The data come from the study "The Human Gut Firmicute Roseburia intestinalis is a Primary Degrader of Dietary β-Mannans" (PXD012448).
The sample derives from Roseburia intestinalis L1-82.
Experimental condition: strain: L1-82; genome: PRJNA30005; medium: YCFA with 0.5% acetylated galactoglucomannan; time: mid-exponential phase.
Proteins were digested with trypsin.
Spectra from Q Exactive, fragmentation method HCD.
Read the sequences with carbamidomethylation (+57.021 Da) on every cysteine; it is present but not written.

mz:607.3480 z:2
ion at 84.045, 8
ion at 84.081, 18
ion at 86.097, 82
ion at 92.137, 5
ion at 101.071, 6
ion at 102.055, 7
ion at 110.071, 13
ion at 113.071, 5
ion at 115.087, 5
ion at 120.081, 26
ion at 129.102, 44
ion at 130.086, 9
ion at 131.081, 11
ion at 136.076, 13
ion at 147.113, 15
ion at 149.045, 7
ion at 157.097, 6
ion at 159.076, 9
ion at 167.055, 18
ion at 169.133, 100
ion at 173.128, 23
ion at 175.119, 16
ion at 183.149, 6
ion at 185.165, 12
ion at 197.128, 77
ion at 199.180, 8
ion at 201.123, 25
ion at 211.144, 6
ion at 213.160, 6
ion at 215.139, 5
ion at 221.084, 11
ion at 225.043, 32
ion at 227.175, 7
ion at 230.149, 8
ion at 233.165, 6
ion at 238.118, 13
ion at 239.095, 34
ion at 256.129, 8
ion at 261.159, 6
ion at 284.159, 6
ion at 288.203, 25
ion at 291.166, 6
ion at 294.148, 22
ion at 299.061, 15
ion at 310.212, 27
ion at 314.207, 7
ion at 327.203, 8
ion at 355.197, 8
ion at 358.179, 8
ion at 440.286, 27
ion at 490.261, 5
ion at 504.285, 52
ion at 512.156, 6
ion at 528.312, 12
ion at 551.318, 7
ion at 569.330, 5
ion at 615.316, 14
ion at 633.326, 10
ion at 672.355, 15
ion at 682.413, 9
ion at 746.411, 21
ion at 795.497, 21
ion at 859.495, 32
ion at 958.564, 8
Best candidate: ASPVLLEPIM(ox)K [very high]
Calculated monoisotopic mass: 1212.6788 Da | Matched intensity: 48% | Bond coverage: 8 of 10 | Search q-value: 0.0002 | Observed mass: 1212.681 Da | Order not fixed by the main ion series: A1-S2, P8-I9
Annotation:
imm(L/I)	86.097
y4	504.285
y1-H2O	129.102
y7	859.495
y4-CH4SO	440.286
int(PVL)	310.212
y2	294.148
y7-CH4SO	795.497
y6	746.411
imm(K-NH3)	84.081
y1	147.113
y5-H2O	615.316
b3-H2O	238.118
y9++	528.312
a2	131.081
y5	633.326
b2	159.076
y1-NH3	130.086
y6-CH4SO	682.413
b4	355.197
y2-CH4SO	230.149
b3	256.129
imm(E-H2O)	84.045
y8	958.564
a4	327.203
int(PIM(ox))	358.179
imm(E)	102.055
int(SPV)	284.159
y5-CH4SO	569.330